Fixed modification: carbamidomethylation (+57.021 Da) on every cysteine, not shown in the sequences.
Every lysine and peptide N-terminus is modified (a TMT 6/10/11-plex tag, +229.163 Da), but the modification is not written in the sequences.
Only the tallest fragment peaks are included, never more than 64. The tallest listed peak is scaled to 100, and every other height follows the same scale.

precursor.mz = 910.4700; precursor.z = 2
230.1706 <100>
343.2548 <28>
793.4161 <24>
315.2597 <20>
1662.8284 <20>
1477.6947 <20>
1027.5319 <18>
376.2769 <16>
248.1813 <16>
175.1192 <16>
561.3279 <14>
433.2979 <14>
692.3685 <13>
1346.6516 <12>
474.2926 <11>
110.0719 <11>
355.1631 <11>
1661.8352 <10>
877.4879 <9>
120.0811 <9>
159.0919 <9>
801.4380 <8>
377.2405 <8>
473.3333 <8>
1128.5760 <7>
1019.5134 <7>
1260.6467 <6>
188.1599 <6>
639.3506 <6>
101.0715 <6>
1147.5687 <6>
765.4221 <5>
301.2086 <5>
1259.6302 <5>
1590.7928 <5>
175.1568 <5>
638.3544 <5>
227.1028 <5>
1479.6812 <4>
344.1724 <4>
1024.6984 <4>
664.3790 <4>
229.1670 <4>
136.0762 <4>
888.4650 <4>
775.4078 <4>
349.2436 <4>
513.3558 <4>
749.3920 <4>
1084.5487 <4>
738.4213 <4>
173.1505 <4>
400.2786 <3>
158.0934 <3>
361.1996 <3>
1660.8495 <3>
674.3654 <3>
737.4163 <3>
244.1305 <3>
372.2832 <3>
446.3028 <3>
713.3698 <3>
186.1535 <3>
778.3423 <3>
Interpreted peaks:
- y1, 175.1192
- y2, 361.1996
- y6, 801.4380
- y8, 1027.5319
- y9, 1128.5760
- y10, 1259.6302
- y11, 1346.6516
- y12, 1477.6947
- b1, 343.2548
- b2, 474.2926
- b3, 561.3279
- b4, 692.3685
- b5, 793.4161
- b7, 1019.5134
- b8, 1147.5687
- b9, 1260.6467
- y1-NH3, 158.0934
- y2-NH3, 344.1724
- b5-H2O, 775.4078
- a1, 315.2597
- a2, 446.3028
- a5, 765.4221
- internal-PE, 227.1028
- internal-PEQ, 355.1631
- immonium Q, 101.0715
- immonium W, 159.0919
- cleaved tag, 230.1706
Rank 1: IMSMTPEQLQAWR, probability 0.90
Chemical formula: C77[13C]4H131N20[15N]O22S2
Calculated mass: 1818.9324 Da
Error: -3.8 ppm
Share of listed intensity explained: 62%
Bond coverage: 10 of 12
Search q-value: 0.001
Taxon: Homo sapiens
Specificity: one end was not made by the enzyme
Order not shown by the fragments: P6-E7, Q10-A11

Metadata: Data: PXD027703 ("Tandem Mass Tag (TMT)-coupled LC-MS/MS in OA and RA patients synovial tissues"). Organism of origin: Homo sapiens. Recorded for this sample: run type: fraction series; material: synovial tissue; mixed groups: rheumatoid arthritis pools and osteoarthritis pools; extract: high pH reversed-phase peptide fraction. The enzyme used for digestion was trypsin. The measurements used Q Exactive as the mass spectrometer and HCD for fragmentation.